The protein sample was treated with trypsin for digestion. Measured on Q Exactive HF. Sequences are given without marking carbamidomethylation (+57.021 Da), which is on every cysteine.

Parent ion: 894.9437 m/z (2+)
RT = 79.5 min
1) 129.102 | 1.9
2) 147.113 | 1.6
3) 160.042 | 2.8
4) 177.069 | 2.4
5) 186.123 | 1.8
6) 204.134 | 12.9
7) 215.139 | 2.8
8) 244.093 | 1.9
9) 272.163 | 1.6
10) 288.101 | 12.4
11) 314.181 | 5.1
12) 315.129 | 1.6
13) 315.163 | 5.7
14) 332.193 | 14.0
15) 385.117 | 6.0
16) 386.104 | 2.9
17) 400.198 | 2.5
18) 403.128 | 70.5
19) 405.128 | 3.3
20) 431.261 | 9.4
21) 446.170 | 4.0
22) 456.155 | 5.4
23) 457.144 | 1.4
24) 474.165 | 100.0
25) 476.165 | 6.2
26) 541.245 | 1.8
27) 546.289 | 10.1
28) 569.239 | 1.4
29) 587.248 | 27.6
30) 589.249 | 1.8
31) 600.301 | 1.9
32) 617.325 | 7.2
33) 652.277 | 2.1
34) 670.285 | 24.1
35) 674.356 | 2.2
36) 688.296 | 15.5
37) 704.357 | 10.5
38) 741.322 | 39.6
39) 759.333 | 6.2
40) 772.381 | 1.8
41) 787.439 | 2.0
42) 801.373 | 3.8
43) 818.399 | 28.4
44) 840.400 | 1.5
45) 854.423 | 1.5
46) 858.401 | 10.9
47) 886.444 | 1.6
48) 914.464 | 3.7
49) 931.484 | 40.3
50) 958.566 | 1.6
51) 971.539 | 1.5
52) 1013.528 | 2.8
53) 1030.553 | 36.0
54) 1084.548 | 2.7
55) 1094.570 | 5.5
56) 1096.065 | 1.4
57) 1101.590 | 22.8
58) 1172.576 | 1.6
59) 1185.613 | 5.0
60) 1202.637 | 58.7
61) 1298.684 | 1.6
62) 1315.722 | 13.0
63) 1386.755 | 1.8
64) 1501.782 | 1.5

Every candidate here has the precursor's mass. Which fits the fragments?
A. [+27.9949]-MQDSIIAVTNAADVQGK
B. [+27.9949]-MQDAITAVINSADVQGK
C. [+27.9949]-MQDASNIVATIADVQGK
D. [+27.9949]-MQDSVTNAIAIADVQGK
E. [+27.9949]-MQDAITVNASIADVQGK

B

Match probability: 0.90
Peak annotations: 147.11 is y1; 204.13 is y2; 332.19 is y3; 431.26 is y4; 546.29 is y5; 617.33 is y6; 704.36 is y7; 818.40 is y8; 931.48 is y9; 1030.55 is y10; 1101.59 is y11; 1202.64 is y12; 1315.72 is y13; 1386.76 is y14; 1501.78 is y15; 160.04 is b1; 288.10 is b2; 403.13 is b3; 474.17 is b4; 587.25 is b5; 688.30 is b6; 759.33 is b7; 858.40 is b8; 129.10 is y1-H2O; 186.12 is y2-H2O; 314.18 is y3-H2O; 315.16 is y3-NH3; 600.30 is y6-NH3; 801.37 is y8-NH3; 914.46 is y9-NH3; 1013.53 is y10-NH3; 1185.61 is y12-NH3; 1298.68 is y13-NH3; 385.12 is b3-H2O; 386.10 is b3-NH3; 456.16 is b4-H2O; 569.24 is b5-H2O; 670.29 is b6-H2O; 741.32 is b7-H2O; 446.17 is a4; 215.14 is IT internal; 244.09 is QD internal; 315.13 is QDA internal